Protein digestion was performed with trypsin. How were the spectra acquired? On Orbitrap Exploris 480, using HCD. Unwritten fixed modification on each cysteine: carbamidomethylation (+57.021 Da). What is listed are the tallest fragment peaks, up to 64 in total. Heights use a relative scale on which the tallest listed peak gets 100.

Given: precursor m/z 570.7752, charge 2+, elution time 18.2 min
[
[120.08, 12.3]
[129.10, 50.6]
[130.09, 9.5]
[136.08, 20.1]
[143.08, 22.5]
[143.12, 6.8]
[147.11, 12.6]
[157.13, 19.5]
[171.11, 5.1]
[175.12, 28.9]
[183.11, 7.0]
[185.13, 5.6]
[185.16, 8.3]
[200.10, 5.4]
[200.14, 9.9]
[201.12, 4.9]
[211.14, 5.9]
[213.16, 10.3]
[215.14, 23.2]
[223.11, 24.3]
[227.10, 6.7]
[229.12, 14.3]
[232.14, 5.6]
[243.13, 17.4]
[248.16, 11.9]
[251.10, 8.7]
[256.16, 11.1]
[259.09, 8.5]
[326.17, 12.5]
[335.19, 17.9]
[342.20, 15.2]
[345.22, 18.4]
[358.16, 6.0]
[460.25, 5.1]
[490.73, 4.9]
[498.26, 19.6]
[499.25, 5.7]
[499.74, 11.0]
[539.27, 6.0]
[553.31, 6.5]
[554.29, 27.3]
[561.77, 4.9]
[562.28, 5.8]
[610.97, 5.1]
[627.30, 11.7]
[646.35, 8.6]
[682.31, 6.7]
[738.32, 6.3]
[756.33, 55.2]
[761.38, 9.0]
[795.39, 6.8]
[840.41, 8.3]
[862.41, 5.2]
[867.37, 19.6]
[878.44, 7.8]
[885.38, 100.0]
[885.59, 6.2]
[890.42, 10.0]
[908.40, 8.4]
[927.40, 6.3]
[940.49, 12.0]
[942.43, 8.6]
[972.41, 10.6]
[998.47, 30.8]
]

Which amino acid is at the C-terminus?
Lysine (K).

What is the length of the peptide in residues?
Its length is 10 residues.

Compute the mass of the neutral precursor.
1139.536 Da [(m/z − 1.00728) × 2].

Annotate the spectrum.
129.10,y1-H2O
130.09,y1-NH3
136.08,immonium Y
143.08,b2
147.11,y1
157.13,int AI-CO
185.13,int AI
215.14,int IE-CO
223.11,int YS-CO
243.13,int IE
248.16,y2
251.10,int YS
256.16,b3
259.09,int EE
335.19,y3
490.73,y8-H2O++
498.26,y4
499.74,y8++
561.77,precursor-H2O++
627.30,y5
738.32,y6-H2O
756.33,y6
867.37,y7-H2O
885.38,y7
998.47,y8

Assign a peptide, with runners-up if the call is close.
AAIEEEYSTK
Probability correct: 0.99
Next best: n/a

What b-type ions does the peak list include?
b2 and b3.

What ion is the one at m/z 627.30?
m/z 627.30 is identified as y5, representing the last 5 residues (EYSTK), charge 1+.